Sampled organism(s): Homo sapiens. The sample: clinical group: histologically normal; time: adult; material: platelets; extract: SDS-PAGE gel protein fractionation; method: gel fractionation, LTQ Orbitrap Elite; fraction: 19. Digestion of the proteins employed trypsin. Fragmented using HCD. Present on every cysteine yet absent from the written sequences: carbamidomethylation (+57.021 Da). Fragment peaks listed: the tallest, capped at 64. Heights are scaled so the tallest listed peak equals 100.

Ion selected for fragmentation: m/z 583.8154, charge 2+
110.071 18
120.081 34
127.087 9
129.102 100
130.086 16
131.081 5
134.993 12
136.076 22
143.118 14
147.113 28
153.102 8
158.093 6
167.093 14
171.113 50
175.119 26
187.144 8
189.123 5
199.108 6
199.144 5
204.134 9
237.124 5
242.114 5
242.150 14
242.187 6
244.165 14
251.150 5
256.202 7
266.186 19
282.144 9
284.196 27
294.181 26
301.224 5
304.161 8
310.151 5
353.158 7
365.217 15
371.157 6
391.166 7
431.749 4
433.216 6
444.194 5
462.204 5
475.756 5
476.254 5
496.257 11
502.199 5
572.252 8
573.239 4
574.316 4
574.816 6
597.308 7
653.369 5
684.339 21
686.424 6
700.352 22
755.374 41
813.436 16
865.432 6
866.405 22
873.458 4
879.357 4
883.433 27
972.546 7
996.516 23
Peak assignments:
147.113,y1
294.181,y2
365.217,y3
496.257,y4
597.308,y5
684.339,y6
755.374,y7
883.433,y8
996.516,y9
171.113,b1
284.196,b2
129.102,y1-H2O
130.086,y1-NH3
866.405,y8-NH3
433.216,y8-H2O^2
266.186,b2-H2O
143.118,a1
256.202,a2
242.150,IQ internal
391.166,ASTM internal
120.081,Imm-F
Candidate: (ac)-KIQASTMAFK
Chance of being right: 99%
Runners-up: n/a
Molecular formula: C52H87N13O15S; Explained intensity: 59%; Cleavages seen: 9 of 9; From protein: Transgelin-2 (TAGLN2, P37802); Position in protein: 79-88; Order not fixed by the main ion series: none